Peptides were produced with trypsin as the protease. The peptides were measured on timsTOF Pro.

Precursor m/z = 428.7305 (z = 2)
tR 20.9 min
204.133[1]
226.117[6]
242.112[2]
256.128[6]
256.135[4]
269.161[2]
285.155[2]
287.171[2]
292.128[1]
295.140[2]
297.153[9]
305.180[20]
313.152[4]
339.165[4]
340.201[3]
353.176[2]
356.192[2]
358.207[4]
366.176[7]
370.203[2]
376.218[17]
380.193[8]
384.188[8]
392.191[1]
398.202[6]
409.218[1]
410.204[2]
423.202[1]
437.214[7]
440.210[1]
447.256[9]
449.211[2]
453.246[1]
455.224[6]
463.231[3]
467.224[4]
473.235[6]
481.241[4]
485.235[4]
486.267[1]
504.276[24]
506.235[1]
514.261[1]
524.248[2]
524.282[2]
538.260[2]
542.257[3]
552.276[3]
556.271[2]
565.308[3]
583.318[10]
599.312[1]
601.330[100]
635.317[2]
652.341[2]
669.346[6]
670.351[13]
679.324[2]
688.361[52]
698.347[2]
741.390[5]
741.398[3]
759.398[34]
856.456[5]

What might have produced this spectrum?
PASPGAATGK [99%]

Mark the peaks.
204.13 y2+, 305.18 y3+, 376.22 y4+, 447.26 y5+, 504.28 y6+, 601.33 y7+, 688.36 y8+, 759.40 y9+, 256.13 b3+, 353.18 b4+, 410.20 b5+, 481.24 b6+, 552.28 b7+, 287.17 y3-H2O+, 358.21 y4-H2O+, 486.27 y6-H2O+, 583.32 y7-H2O+, 670.35 y8-H2O+, 741.39 y9-H2O+, 392.19 b5-H2O+, 463.23 b6-H2O+, 635.32 b8-H2O+, 453.25 a6+, 524.28 a7+, 856.46 precursor+, 226.12 internal PGA, 242.11 internal SPG, 297.15 internal PGAA, 313.15 internal ASPG, 398.20 internal PGAAT, 455.22 internal PGAATG

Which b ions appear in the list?
b3, b4, b5, b6 and b7.

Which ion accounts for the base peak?
For m/z 601.330, the assignment is y7+: the last 7 residues (PGAATGK), charge 1+.

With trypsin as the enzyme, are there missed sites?
Count: 0.

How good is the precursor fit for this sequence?
The calculated value is m/z 428.7298, and the resulting error is +1.7 ppm.